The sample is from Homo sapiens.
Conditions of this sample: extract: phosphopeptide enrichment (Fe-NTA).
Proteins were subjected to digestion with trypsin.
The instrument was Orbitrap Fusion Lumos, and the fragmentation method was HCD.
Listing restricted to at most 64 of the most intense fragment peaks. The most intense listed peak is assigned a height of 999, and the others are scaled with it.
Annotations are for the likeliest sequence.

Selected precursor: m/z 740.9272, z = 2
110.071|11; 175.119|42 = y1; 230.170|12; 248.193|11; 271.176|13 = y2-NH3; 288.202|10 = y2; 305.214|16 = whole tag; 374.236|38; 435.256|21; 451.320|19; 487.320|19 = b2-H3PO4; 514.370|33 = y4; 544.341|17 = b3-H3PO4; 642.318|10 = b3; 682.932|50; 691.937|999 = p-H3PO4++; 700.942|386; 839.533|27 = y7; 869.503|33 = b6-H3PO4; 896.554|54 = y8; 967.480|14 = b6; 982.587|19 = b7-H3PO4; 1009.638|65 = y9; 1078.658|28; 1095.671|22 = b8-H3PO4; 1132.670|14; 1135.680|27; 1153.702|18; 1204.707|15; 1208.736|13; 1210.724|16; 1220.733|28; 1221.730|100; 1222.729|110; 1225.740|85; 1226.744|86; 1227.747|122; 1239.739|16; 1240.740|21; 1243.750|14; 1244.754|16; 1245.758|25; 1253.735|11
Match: (tmtpro)-S(ph)LGPVELLLR (secure, 99%)
Calculated mass: 1479.8387 Da
Precursor error: +0.8 ppm
Intensity explained: 51%
Backbone bonds with an ion: 6 of 9
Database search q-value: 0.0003
Measured neutral mass: 1479.840 Da
Order taken from the database: P4-E6